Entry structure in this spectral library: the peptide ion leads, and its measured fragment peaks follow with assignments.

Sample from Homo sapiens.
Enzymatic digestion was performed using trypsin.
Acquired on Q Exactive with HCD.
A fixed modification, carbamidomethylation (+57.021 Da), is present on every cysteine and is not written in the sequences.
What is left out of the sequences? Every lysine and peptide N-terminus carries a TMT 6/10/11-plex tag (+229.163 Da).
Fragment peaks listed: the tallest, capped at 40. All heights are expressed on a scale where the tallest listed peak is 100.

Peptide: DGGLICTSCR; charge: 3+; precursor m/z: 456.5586
133.043	17	C(cam) immonium
158.093	8	y1-NH3
171.077	3	?
175.119	19	y1
189.069	2	?
230.170	10	intact tag
234.091	4	int(CT-CO)
248.071	6	int(SC)
248.181	10	?
262.085	4	int(CT)
270.142	2	?
298.653	5	?
318.123	11	y2-NH3
328.204	3	?
331.106	3	?
335.151	8	y2
345.198	8	b1
374.224	2	a2
376.275	5	?
387.144	2	?
402.219	9	b2
405.156	7	y3-NH3
422.182	23	y3
431.245	15	a3
458.237	5	?
459.240	100	b3
505.218	4	y4-H2O
506.204	2	y4-NH3
523.230	34	y4
544.330	78	a4
571.322	4	?
572.324	95	b4
574.241	15	?
592.251	2	?
657.413	5	a5
665.251	5	y5-H2O
666.235	4	y5-NH3
683.261	49	y5
685.411	10	b5
796.343	5	y6
How sure: confident, 99%

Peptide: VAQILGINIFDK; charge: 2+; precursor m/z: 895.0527
120.081	6	F immonium
159.092	4	?
173.150	5	?
175.119	4	?
187.144	6	?
188.160	5	?
200.103	5	int(AQ)
228.134	5	int(IN)
230.170	100	intact tag
248.181	4	?
301.244	25	a1
329.239	38	b1
372.280	6	a2
376.276	69	y1
400.276	35	b2
417.303	5	?
473.328	9	?
491.303	14	y2
500.341	10	a3
528.335	76	b3
613.424	16	a4
638.372	25	y3
641.419	34	b4
751.457	8	y4
754.504	22	b5
811.526	25	b6
865.500	15	y5
924.605	10	b7
978.577	4	y6
1035.605	20	y7
1038.651	13	b8
1148.686	13	y8
1151.732	5	b9
1261.770	4	y9
1262.781	5	y9 isotope
1414.838	6	?
1460.864	6	y11
1631.976	4	?
1632.963	7	?
1635.982	6	?
How sure: confident, 99%

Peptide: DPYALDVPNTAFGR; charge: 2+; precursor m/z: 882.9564
175.119	21	y1
212.103	10	int(PN)
230.170	78	intact tag
233.128	9	?
248.181	12	?
273.212	33	?
313.151	14	int(PNT)
345.197	100	b1
376.276	19	?
478.287	9	?
549.326	10	?
577.320	18	a3
605.314	12	b3
612.404	9	?
634.313	11	?
636.358	8	?
648.355	9	a4
676.349	22	b4
707.394	9	?
745.364	11	y7-NH3
747.393	21	?
762.391	29	y7
764.414	48	?
765.403	24	?
814.487	12	?
861.458	90	y8
877.495	19	?
878.490	25	?
904.461	60	b6
976.484	10	y9
977.558	18	?
1003.529	16	b7
1005.561	12	?
1089.569	10	y10
1157.717	8	?
1160.603	9	y11
1420.719	64	y13
1444.794	12	?
1543.870	13	?
1607.779	11	?
How sure: confident, 99%